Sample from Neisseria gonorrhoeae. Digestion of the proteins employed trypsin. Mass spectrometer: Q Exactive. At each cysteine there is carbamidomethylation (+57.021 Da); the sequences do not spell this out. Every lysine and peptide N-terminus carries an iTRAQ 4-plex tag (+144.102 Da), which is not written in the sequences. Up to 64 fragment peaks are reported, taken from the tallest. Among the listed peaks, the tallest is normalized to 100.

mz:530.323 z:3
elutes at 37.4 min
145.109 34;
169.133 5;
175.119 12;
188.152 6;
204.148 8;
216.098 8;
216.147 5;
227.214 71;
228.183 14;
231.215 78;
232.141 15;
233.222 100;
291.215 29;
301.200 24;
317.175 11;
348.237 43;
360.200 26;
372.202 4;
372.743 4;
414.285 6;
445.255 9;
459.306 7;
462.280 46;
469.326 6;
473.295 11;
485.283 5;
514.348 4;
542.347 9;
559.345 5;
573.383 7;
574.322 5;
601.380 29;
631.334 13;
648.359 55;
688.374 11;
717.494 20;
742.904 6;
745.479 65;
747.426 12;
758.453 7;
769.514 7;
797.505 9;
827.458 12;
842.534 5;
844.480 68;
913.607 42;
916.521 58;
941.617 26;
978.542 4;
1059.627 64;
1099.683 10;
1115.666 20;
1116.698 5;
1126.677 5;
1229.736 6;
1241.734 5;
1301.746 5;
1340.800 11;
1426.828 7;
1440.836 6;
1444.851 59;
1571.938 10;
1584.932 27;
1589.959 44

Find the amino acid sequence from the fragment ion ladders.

A precursor at m/z 530.323 with charge 3+ means a neutral mass of 1587.947 Da.

y series, read from the C-terminus, starting from water plus a proton (19.018):
y1 291.215: +272.197 = K(+144.10)
y2 348.237: +57.022 = G
y3 462.280: +114.043 = N
y4 648.359: +186.079 = W
y5 747.426: +99.067 = V
y6 844.480: +97.054 = P
Whole peptide (MH+) minus the last y ion: 744.47 = residues left unassigned

b series read N-terminus first; origin at a proton (1.007):
b1 232.141: +231.134 = S with the terminal +144.10
b2 360.200: +128.059 = Q
b4 745.479: +385.279 = possibly K(+144.10) + L/I
b5 842.534: +97.055 = P
b? 1241.734: +399.200 = residues left unassigned
Subtract the last b ion from the whole peptide (MH+, less water): 329.21 = possibly G + K(+144.10)

From these steps alone: SQ[385.279]PVWNGK.

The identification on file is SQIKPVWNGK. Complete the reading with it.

385.279 = IK(+144.10) (calculated 385.281)
The whole peptide comes to 1587.946 Da, against 1587.947 measured.

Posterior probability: 0.99
Peaks accounted for: 145.11 -> intact tag; 204.15 -> a1; 232.14 -> b1; 291.22 -> y1; 348.24 -> y2; 360.20 -> b2; 445.26 -> y3-17; 462.28 -> y3; 469.33 -> int(KPV); 514.35 -> int(QIK); 631.33 -> y4-17; 648.36 -> y4; 745.48 -> b4; 747.43 -> y5; 827.46 -> y6-17; 842.53 -> b5; 844.48 -> y6; 1241.73 -> b8; 1340.80 -> y9-17